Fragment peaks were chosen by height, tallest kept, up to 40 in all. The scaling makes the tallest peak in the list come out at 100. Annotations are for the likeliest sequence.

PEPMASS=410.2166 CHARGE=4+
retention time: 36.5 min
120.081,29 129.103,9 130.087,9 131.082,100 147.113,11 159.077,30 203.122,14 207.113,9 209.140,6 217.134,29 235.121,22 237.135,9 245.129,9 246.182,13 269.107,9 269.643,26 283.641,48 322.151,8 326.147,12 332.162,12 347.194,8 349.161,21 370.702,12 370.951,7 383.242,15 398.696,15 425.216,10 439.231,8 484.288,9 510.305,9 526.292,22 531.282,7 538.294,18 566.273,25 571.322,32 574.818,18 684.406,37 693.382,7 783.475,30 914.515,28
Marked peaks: 147.11: y1+; 246.18: y2+; 383.24: y3+; 484.29: y4+; 571.32: y5+; 684.41: y6+; 783.48: y7+; 914.52: y8+; 526.29: y9++; 574.82: y10++; 370.70: y13++++; 159.08: b2+; 129.10: y1-H2O+; 130.09: y1-NH3+; 131.08: a2+; 209.14: int. HV-CO; 217.13: int. PF-CO; 235.12: int. PH; 237.14: int. HV; 245.13: int. PF; 269.11: int. HM; 322.15: int. SPH; 326.15: int. STH; 332.16: int. PFS; 425.22: int. STHV; 439.23: int. LSTH; 566.27: int. PFSPH; 120.08: F immonium; 370.95: y13++++ isotope
Peptide call: SAPFSPHMVLSTHVK (high)
PTMs: none
Calculated monoisotopic mass: 1636.8395 Da
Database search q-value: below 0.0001
From protein: Exoribonuclease phosphorolytic domain-containing protein (FUG_LOCUS72758, A0A2H3GBY6)
Location: 83-97
Residues the ladder does not order: S1-A2, P3-S5

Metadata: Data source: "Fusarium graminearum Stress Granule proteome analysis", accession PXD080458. Origin (species): Fusarium graminearum. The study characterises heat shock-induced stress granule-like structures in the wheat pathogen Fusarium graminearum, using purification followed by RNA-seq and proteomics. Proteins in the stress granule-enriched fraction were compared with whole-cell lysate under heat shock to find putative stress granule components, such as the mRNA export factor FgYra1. Conditions of this sample: extract: stress granule-enriched fraction. The sample was digested using trypsin. Instrument for these spectra: Q Exactive.